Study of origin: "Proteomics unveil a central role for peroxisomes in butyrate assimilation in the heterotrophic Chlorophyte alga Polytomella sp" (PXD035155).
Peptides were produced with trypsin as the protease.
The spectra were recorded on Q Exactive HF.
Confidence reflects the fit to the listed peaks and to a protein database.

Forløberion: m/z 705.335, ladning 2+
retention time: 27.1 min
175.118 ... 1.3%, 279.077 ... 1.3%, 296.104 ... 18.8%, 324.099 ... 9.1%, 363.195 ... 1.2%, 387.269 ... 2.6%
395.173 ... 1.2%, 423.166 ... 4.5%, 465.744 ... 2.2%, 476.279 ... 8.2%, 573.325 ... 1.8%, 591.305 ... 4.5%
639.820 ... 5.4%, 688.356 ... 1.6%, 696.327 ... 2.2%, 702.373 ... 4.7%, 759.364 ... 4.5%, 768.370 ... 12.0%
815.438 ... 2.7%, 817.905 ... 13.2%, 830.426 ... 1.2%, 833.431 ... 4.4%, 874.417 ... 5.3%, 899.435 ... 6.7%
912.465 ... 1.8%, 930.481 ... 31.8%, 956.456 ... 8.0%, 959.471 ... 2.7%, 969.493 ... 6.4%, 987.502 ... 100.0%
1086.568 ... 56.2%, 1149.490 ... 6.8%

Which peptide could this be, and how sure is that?
C[Carbamidomethyl]YVGPEIDITSR, 99%

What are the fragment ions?
- 175.118: y1
- 296.104: a2
- 324.099: b2
- 363.195: y3
- 395.173: a3
- 423.166: b3
- 465.744: y8(2+)
- 476.279: y4
- 591.305: y5
- 696.327: precursor-H2O(2+)
- 833.431: y7
- 912.465: y8-H2O
- 930.481: y8
- 969.493: y9-H2O
- 987.502: y9
- 1086.568: y10
Likely also present: AENYVQEYREQEADLVR (3+), giving y3 387.269, y6 702.373, y7 830.426, y8 959.471